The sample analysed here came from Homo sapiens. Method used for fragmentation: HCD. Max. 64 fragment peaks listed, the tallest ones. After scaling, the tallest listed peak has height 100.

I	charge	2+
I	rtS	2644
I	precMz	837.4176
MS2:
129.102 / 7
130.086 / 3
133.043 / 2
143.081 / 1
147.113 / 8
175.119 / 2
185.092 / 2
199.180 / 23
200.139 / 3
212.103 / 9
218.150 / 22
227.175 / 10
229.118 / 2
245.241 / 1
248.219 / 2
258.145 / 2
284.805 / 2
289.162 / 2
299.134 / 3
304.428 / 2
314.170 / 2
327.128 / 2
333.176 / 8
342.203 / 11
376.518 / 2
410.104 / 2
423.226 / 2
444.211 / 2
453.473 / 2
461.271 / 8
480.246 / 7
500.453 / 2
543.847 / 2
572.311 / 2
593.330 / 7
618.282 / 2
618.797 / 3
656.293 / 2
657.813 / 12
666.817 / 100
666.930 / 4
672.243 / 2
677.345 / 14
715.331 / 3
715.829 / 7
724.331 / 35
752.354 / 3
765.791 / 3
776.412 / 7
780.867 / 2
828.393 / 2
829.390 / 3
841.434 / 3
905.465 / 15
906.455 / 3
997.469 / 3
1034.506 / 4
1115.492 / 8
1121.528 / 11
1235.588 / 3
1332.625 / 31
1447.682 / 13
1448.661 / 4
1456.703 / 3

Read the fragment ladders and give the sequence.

Precursor (2+) at m/z 837.4176: neutral mass 1672.821 Da.

We read the y series from the C-terminus, starting from water plus a proton (19.018):
y1 147.113: +128.095 = K
y2 218.150: +71.037 = A
y3 333.176: +115.026 = D
y4 461.271: +128.095 = K
y6 677.345: +216.074 = a gap (could be D + T, or E + S, in either order)
y7 776.412: +99.067 = V
y8 905.465: +129.053 = E
y9 1034.506: +129.041 = E
y10 1121.528: +87.022 = S
y11 1235.588: +114.060 = N
y12 1332.625: +97.037 = P
From the final y ion to the whole peptide (MH+): 341.20 = an unread stretch

b ladder (N-terminus first), start = proton (1.007):
b2 227.175: +226.168 = possibly L/I + L/I
b3 342.203: +115.028 = D
b(n) 997.469: +655.266 = an unread stretch

So far the sequence reads [226.168 Da]DPNSEEV[216.074 Da]KDAK, with masses in place of the unread parts.

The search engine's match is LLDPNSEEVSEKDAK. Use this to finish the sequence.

LL weighs 226.168, for the gap of 226.168.
SE weighs 216.075, for the gap of 216.074.
Whole peptide: calculated 1672.816 Da, measured 1672.821.

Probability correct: 99%
Assigned peaks:
129.102 → y1-H2O
130.086 → y1-NH3
147.113 → y1
199.180 → a2
200.139 → y2-H2O
212.103 → int(PN)
218.150 → y2
227.175 → b2
229.118 → int(LD)
258.145 → int(EK)
299.134 → int(PNS)
327.128 → int(DPN)
333.176 → y3
342.203 → b3
444.211 → int(EKDA)
461.271 → y4
572.311 → y5-H2O
618.282 → y11 2+
656.293 → int(PNSEEV)
657.813 → y12-H2O 2+
666.817 → y12 2+
677.345 → y6
715.331 → y13-H2O 2+
724.331 → y13 2+
752.354 → b7-NH3
776.412 → y7
780.867 → y14 2+
905.465 → y8
997.469 → b9
1034.506 → y9
1121.528 → y10
1235.588 → y11
1332.625 → y12